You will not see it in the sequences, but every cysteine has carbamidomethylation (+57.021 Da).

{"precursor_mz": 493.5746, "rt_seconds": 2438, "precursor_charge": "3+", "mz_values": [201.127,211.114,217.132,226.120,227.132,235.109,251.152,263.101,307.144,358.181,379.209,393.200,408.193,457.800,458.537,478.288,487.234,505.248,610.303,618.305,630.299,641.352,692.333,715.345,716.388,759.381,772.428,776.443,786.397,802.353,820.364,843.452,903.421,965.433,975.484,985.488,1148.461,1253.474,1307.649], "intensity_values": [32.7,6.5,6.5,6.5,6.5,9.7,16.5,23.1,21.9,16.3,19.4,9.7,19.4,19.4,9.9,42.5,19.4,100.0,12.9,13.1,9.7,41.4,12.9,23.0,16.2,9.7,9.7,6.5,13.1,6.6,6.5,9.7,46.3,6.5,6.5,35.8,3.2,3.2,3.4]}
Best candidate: LHQVYFDAPTCK (prob. 99%)
Chemical formula: C67H99N17O19S
Precursor error: -0.3 ppm
Backbone bonds with an ion: 7 of 11
Observed mass: 1477.702 Da
Annotation:
- 307.144: y2
- 408.193: y3
- 505.248: y4
- 251.152: b2
- 379.209: b3
- 641.352: b5
- 903.421: b7
- 487.234: y4-18
- 820.364: y7-18
- 235.109: int. FD-28
- 263.101: int. FD

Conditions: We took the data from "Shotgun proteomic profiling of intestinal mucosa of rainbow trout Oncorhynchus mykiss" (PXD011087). Origin (species): Oncorhynchus mykiss. Experimental condition: material: posterior intestinal mucosa; treatment: mock exposure (sterile tryptic soya broth); time: 3 days post exposure; extract: FASP tryptic digest. Digestion was done with trypsin. Tandem mass spectra were obtained on TripleTOF 5600.